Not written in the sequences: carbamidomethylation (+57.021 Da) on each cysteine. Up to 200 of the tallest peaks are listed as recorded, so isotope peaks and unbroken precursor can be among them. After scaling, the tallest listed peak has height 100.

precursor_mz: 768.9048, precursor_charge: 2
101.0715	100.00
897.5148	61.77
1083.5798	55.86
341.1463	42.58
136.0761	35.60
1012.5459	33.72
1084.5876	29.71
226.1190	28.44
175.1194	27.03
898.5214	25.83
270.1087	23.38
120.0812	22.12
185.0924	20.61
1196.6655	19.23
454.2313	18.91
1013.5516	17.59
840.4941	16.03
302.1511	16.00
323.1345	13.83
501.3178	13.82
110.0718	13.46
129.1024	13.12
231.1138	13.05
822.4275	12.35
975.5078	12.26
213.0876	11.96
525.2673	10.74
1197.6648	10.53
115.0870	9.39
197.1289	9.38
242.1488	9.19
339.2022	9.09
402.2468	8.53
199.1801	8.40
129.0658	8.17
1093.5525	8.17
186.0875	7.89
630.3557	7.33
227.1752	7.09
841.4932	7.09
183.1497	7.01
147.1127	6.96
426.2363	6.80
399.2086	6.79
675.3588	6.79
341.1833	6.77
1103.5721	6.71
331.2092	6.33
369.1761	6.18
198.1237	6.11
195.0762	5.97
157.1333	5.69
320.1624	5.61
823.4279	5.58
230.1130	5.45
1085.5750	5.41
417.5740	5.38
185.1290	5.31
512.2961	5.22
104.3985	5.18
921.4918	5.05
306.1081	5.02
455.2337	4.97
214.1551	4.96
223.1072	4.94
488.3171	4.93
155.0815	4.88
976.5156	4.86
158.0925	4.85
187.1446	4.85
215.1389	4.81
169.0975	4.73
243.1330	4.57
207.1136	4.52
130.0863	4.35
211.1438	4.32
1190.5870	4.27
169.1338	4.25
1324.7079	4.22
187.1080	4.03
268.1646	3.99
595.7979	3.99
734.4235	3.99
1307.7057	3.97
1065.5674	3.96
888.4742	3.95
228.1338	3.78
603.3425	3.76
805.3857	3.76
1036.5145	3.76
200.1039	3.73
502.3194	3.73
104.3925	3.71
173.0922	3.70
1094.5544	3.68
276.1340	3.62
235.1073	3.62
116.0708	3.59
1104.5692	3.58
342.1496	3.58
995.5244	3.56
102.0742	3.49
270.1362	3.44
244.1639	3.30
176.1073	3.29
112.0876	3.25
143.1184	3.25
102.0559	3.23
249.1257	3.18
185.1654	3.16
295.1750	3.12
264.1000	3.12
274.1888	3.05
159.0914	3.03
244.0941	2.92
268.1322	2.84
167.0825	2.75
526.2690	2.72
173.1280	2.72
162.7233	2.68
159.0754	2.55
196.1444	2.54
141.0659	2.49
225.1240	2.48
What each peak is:
mz,ion
175.12,y1+
274.19,y2+
331.21,y3+
402.25,y4+
501.32,y5+
630.36,y6+
840.49,y8+
897.51,y9+
1012.55,y10+
1083.58,y11+
1196.67,y12+
213.09,b2+
341.15,b3+
454.23,b4+
525.27,b5+
158.09,y1-NH3+
995.52,y10-NH3+
1065.57,y11-H2O+
1307.71,y13-NH3+
195.08,b2-H2O+
323.13,b3-H2O+
185.09,a2+
426.24,a4+
228.13,internal VAG
244.09,internal ADG
268.16,internal GPL
270.11,internal DGP
339.20,internal PQL
101.07,Q immonium
102.06,E immonium
112.09,R-NH3 immonium
102.07,Q immonium M+1
342.15,b3+ M+1
455.23,b4+ M+1
502.32,y5+ M+1
526.27,b5+ M+1
841.49,y8+ M+1
898.52,y9+ M+1
1013.55,y10+ M+1
1084.59,y11+ M+1
1197.66,y12+ M+1
Peptide: DPQLADGPLEVAGVR (confident, 99%)
Modified residues: none
Theoretical neutral mass: 1535.7944 Da
Backbone bonds with an ion: 12 of 14
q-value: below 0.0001
Source protein: Phenylalanine--tRNA ligase beta subunit (pheT, Q7WKR4)

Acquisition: Organism: Bordetella bronchiseptica. The sample: material: cells; medium: Stainer-Scholte medium. Proteins were digested with trypsin. MS used: Q Exactive.